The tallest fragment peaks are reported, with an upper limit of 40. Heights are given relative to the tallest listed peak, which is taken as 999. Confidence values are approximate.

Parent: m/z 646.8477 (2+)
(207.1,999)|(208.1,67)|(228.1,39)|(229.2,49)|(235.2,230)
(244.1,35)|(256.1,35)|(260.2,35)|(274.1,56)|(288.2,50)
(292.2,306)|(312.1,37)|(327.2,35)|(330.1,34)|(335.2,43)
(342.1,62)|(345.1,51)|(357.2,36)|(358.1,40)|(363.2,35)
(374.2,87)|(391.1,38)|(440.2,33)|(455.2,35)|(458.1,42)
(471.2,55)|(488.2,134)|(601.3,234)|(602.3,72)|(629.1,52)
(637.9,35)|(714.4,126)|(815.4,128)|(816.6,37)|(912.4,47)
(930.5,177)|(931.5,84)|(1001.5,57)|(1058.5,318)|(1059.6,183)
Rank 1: SFGADTILNNIK (confidence 0.99)
Mods: none; Chemical formula: C57H93N15O19; Monoisotopic mass: 1291.6772 Da; Error: +2.8 ppm; Backbone bonds with an ion: 9 of 11; Protein: Putative ATP-binding protein YdiF (ydiF, O05519); Neutral mass: 1291.681 Da; Residues the ladder does not order: S1-F2, I11-K12
Fragment assignments:
* 260.2 = y2
* 374.2 = y3
* 488.2 = y4
* 601.3 = y5
* 714.4 = y6
* 815.4 = y7
* 930.5 = y8
* 1001.5 = y9
* 1058.5 = y10
* 235.2 = b2
* 292.2 = b3
* 363.2 = b4
* 357.2 = y3-NH3
* 471.2 = y4-NH3
* 912.4 = y8-H2O
* 274.1 = b3-H2O
* 345.1 = b4-H2O
* 207.1 = a2
* 335.2 = a4
* 637.9 = p-H2O++
* 602.3 = y5 iso1
* 816.6 = y7 iso1
* 931.5 = y8 iso1
* 1059.6 = y10 iso1

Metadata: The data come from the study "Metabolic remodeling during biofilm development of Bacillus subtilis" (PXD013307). The sample material stems from Bacillus subtilis subsp. subtilis NCIB 3610 = ATCC 6051 = DSM 10. The sample: strain: NCIB 3610; material: pellicle biofilm cells; time: 32 h. enzyme=trypsin. Dissociation method: HCD. Fragment m/z values are accurate only to about 0.5.